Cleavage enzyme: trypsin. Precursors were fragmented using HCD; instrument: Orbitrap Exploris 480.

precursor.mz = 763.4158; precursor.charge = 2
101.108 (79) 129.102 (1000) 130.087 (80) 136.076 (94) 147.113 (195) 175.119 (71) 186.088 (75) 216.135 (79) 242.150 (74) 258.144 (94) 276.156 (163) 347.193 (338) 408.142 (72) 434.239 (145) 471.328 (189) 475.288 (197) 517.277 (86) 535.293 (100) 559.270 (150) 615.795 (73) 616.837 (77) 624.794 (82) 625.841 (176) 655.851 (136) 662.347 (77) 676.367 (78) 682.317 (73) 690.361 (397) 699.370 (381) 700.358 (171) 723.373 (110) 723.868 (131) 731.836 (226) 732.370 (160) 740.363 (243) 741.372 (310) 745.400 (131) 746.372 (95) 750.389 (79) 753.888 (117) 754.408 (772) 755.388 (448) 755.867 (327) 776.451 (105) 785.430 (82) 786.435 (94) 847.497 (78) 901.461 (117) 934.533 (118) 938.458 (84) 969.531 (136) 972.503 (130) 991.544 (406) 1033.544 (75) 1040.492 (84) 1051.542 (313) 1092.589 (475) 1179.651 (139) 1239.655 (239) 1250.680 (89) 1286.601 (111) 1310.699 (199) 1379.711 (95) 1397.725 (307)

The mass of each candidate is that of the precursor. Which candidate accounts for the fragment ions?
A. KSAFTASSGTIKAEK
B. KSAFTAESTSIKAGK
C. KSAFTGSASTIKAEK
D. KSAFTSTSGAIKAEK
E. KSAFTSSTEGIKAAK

KSAFTGSASTIKAEK, labeled C. Ion matches (b and y): 21 for A, 13 for B, 25 for C, 22 for D and 13 for E.

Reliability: 0.99
Peaks accounted for: y1 (147.113), y2 (276.156), y3 (347.193), y4 (475.288), y7 (776.451), y8 (847.497), y9 (934.533), y10 (991.544), y11 (1092.589), y12 (1239.655), y13 (1310.699), y13++ (655.851), y14 (1397.725), y14++ (699.370), b2 (216.135), b4 (434.239), b5 (535.293), b8 (750.389), b10 (938.458), b11 (1051.542), b12 (1179.651), b13 (1250.680), b13++ (625.841), b14 (1379.711), b14++ (690.361), y1-H2O (129.102), y1-NH3 (130.087), y2-H2O (258.144), b5-H2O (517.277), b8-H2O (732.370), b11-H2O (1033.544), b13-H2O++ (616.837), a1 (101.108), p-H2O++ (754.408)
Likely also present: YDEM[Oxidation]ADEADPVKK/2 at m/z 763.84, with b3 (408.142), y4 (471.328), y7 (786.435), y8 (901.461), y9 (972.503)